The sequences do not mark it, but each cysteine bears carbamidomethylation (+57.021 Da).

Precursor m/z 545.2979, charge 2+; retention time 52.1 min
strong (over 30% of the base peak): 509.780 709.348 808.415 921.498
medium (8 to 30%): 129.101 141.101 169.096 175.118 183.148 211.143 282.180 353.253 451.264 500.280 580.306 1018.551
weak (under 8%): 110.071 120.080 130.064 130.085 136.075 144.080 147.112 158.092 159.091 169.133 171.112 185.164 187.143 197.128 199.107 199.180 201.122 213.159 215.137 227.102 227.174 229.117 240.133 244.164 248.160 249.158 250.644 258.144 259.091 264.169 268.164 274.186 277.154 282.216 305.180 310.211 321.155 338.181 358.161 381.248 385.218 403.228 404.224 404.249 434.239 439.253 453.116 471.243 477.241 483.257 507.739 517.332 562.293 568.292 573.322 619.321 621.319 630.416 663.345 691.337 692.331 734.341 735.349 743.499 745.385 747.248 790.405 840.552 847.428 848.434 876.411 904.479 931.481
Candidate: APLVEELYR
Confidence: very high
Molecular formula: C50H80N12O15 | Calculated mass: 1088.5866 Da | Error: -4.9 ppm | Cleavages seen: 8 of 8 | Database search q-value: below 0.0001 | Residues whose order the peaks leave open: none
Fragment assignments:
ion	m/z
imm Y	136.075
a2	141.101
y1-NH3	158.092
b2	169.096
y1	175.118
PL-CO internal	183.148
LV-CO internal	185.164
VE-CO internal	201.122
PL internal	211.143
LV internal	213.159
VE internal	229.117
LY-CO internal	249.158
EE internal	259.091
b3-H2O	264.169
LY internal	277.154
b3	282.180
PLV internal	310.211
y2-NH3	321.155
y2	338.181
a4	353.253
VEE internal	358.161
b4	381.248
y3-NH3	434.239
PLVE internal	439.253
y3	451.264
LVEE internal	471.243
y8(2+)	509.780
y4-H2O	562.293
PLVEE internal	568.292
y4	580.306
b6-H2O	621.319
y5-H2O	691.337
y5	709.348
y6-H2O	790.405
y6	808.415
y7-NH3	904.479
y7	921.498
y8	1018.551

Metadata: Cleaved with trypsin. Acquisition details: instrument Orbitrap Fusion Lumos, fragmentation HCD.